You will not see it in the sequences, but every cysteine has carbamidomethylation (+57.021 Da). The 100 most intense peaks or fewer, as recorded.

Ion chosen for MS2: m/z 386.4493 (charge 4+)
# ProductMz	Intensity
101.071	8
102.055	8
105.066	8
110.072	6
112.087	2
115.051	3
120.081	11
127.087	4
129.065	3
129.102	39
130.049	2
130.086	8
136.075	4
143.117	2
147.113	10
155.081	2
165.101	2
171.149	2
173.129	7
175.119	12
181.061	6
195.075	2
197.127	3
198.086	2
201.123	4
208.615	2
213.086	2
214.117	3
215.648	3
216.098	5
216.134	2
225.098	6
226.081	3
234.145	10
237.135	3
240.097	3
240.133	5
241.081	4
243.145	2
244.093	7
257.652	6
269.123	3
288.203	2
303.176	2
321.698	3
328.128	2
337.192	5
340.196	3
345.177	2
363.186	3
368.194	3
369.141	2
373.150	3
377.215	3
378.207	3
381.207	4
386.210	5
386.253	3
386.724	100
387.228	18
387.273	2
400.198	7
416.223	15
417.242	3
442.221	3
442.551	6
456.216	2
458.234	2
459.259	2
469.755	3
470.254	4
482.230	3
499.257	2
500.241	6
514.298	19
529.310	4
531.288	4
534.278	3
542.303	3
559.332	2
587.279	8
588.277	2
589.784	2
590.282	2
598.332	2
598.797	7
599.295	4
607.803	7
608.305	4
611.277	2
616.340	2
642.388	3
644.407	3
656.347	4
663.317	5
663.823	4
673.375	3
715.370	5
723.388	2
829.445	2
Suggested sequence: LSQEEQLKSHESK
Confidence in the match: 0.99
Theoretical neutral mass: 1541.7686 Da | Precursor error: -0.3 ppm | Protein match: PH and SEC7 domain-containing protein 3 (Psd3, Q2PFD7) | Protein's organism: Mus musculus | Precursor neutral mass: 1541.768 Da | Order not shown by the fragments: L1-S2, E4-L7
Peak labels:
101.071,Imm-Q
102.055,Imm-E
110.072,Imm-H
129.102,y1-H2O
130.086,y1-NH3
147.113,y1
173.129,a2
201.123,b2
216.134,y2-H2O
234.145,y2
345.177,y3-H2O
363.186,y3
469.755,b8-H2O^2
470.254,y8-NH3^2
482.230,y4-H2O
500.241,y4
534.278,y9-H2O^2
587.279,y5
588.277,y5 isotope
598.797,y10-H2O^2
599.295,y10-H2O^2 isotope
607.803,y10^2
608.305,y10^2 isotope
663.317,y11-NH3^2
663.823,y11-NH3^2 isotope
715.370,y6

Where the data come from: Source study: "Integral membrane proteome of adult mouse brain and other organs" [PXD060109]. The sample was sourced from Mus musculus. Recorded for this sample: genotype: wild type; material: forebrain; extract: integral membrane fraction (carbonate-extracted); time: adult. The peptides come from proteins digested with trypsin.